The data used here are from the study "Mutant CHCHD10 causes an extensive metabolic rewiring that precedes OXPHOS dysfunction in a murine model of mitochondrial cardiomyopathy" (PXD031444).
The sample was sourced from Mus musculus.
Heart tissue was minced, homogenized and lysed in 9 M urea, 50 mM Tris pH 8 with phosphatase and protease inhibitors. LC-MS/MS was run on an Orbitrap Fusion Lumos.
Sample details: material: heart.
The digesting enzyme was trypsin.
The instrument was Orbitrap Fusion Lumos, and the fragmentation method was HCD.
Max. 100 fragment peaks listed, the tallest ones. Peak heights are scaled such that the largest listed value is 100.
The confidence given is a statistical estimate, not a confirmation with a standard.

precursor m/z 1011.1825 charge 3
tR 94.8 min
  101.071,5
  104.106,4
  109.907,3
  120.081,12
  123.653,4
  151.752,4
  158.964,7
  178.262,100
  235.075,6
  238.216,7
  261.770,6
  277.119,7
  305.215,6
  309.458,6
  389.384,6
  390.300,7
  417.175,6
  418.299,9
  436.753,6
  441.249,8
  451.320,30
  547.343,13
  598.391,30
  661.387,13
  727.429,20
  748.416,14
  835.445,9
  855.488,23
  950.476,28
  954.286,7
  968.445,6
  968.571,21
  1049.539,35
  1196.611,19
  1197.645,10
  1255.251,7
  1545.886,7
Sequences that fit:
1. [TMTpro]-IEGGSSN[Deamidated]VFSM[Oxidation]FEQTQIQEFK[TMTpro]	99%
Calculated monoisotopic mass: 3030.5141 Da
Precursor mass error: +3.8 ppm
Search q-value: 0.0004
Precursor neutral mass: 3030.526 Da
Matched peaks:
101.071,Imm-Q
120.081,Imm-F
235.075,int(SM[Oxidation])
277.119,int(FE)
305.215,whole tag
390.300,a1+
418.299,b1+
451.320,y1+
547.343,b2+
598.391,y2+
661.387,b4+
727.429,y3+
748.416,b5+
835.445,b6+
855.488,y4+
950.476,b7+
968.571,y5+
1049.539,b8+
1196.611,b9+